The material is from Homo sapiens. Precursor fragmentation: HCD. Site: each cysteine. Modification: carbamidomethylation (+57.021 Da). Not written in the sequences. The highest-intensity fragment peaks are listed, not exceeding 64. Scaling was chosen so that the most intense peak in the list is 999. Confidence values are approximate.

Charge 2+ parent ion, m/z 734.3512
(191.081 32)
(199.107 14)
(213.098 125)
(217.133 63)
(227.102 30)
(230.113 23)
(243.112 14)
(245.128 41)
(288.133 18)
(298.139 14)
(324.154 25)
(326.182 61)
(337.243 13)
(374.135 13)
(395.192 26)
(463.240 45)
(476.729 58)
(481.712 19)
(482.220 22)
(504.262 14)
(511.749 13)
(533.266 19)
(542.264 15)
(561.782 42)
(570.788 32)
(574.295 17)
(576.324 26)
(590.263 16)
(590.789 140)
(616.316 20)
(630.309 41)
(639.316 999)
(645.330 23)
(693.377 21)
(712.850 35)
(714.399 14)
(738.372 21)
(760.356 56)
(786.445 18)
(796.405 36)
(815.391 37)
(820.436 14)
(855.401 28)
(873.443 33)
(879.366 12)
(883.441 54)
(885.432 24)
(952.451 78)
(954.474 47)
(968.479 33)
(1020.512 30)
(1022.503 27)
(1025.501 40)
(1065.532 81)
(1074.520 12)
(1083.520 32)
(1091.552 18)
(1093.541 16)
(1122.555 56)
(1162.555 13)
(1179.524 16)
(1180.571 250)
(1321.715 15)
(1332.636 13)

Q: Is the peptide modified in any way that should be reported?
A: Yes. To report: carbamylation on the N-terminus.

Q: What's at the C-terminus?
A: Histidine, H.

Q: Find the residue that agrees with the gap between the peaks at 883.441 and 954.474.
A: For a gap of 71.033, the match is alanine (A), with residue mass 71.037.

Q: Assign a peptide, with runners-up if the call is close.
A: [+43.0058]-FPPEASGYLHIGH
Probability correct: 0.99

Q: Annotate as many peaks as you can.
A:
191.081,b1
199.107,internal PE-CO
213.098,y2
227.102,internal PE
288.133,b2
298.139,internal PEA
324.154,internal PPE
326.182,y3
395.192,internal PPEA
463.240,y4
482.220,internal PPEAS
542.264,y10++
576.324,y5
590.789,y11++
630.309,y12-H2O++
639.316,y12++
796.405,y7
883.441,y8
954.474,y9
1083.520,y10
1162.555,y11-H2O
1180.571,y11

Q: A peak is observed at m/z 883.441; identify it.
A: m/z 883.441 is y8: the last 8 residues (SGYLHIGH), charge 1+.

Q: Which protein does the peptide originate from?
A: Bifunctional glutamate/proline--tRNA ligase (EPRS1, P07814), residues 202 to 214.

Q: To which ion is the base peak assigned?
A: The peak at m/z 639.316 is the ion y12++, which here means the last 12 residues (PPEASGYLHIGH), charge 2+.

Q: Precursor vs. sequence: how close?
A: From the calculated m/z, 734.3544, an error of -4.4 ppm follows.